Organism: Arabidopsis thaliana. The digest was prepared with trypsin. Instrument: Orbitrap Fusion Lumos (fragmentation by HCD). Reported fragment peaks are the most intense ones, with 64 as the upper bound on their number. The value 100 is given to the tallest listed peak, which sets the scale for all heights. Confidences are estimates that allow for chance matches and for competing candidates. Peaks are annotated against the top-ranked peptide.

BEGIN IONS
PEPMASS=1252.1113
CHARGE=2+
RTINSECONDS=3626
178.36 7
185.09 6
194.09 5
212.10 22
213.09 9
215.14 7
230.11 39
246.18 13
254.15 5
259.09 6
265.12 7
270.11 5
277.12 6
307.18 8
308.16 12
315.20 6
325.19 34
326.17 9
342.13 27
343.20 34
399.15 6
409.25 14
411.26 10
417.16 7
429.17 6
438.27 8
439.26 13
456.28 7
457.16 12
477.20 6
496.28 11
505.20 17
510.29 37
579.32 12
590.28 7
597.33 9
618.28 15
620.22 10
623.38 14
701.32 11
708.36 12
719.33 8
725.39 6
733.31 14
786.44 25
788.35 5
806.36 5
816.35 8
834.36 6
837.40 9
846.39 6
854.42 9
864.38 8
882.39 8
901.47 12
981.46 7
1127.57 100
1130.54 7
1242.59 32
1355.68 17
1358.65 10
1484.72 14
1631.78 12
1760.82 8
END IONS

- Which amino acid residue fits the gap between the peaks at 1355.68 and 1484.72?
  Here the gap is 129.04, a match for glutamate (E) with its residue mass of 129.04.

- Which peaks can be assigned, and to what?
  {"246.18": "y2", "409.25": "y3", "510.29": "y4", "623.38": "y5", "786.44": "y6", "901.47": "y7", "1127.57": "y9", "1242.59": "y10", "1355.68": "y11", "1484.72": "y12", "1631.78": "y13", "1760.82": "y14", "230.11": "b2", "343.20": "b3", "456.28": "b4", "212.10": "b2-H2O", "213.09": "b2-NH3", "325.19": "b3-H2O", "326.17": "b3-NH3", "438.27": "b4-H2O", "439.26": "b4-NH3", "496.28": "b5-NH3", "597.33": "b6-NH3", "725.39": "b7-H2O", "854.42": "b8-H2O", "1130.54": "b10-H2O", "1358.65": "b12-H2O", "315.20": "a3", "215.14": "internal-TL", "259.09": "internal-EE", "265.12": "internal-TY", "277.12": "internal-EF", "342.13": "internal-DPE", "417.16": "internal-GTEE", "457.16": "internal-DPED", "505.20": "internal-PEDY", "618.28": "internal-PEDYI", "719.33": "internal-PEDYIT"}

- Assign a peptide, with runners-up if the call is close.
    QTLLGTEEFEIDPEDYITYVK (99%)

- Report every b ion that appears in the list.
  b2, b3 and b4.

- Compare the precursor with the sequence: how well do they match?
  With a calculated m/z of 1252.1100, the error comes to +1.1 ppm.